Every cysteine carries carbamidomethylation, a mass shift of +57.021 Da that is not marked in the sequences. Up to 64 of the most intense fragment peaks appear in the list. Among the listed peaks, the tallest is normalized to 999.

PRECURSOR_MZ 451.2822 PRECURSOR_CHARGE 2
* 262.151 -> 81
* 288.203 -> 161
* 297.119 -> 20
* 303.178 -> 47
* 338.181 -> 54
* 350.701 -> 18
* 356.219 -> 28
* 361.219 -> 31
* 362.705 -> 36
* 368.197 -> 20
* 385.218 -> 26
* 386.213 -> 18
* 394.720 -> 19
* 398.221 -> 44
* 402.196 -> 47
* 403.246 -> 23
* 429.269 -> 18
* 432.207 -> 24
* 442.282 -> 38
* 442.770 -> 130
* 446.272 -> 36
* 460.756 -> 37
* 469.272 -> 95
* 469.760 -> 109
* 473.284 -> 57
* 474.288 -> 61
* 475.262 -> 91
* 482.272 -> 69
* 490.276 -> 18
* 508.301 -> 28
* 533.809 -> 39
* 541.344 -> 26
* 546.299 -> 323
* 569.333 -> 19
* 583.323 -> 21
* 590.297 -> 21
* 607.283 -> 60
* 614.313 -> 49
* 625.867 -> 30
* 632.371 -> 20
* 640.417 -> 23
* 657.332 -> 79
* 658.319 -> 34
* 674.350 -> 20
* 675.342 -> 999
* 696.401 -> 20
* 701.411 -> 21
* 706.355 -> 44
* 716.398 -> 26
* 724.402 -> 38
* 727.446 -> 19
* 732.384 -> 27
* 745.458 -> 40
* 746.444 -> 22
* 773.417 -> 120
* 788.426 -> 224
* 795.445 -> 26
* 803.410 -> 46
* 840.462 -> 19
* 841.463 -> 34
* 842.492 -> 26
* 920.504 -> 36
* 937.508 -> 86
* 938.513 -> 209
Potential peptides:
1) RLTGIVSR, fairly confident
Modifications: none
Chemical formula: C38H72N14O11
Precursor mass error: -0.7 ppm
Cleavages seen: 5 of 7
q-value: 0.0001
Protein: Phosphomethylpyrimidine synthase (thiC, Q1D4L3)
Location: 339-346
Order not fixed by the main ion series: T3-I5
Explained peaks:
precursor-NH3++ 442.770
y2 262.151
y7 745.458
precursor-H2O++ 442.282
y3 361.219
b5 541.344
b6 640.417
y6 632.371
b7 727.446

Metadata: The sample is from Myxococcus xanthus. Experimental condition: material: cells; treatment: biotin 100 µM and cephalexin 35 µg/ml; time: 4 h; medium: 1% CTT liquid medium; extract: streptavidin enrichment of biotinylated proteins, on-bead tryptic digest. Protease: trypsin. Spectra were recorded on Orbitrap Exploris 480 using HCD fragmentation.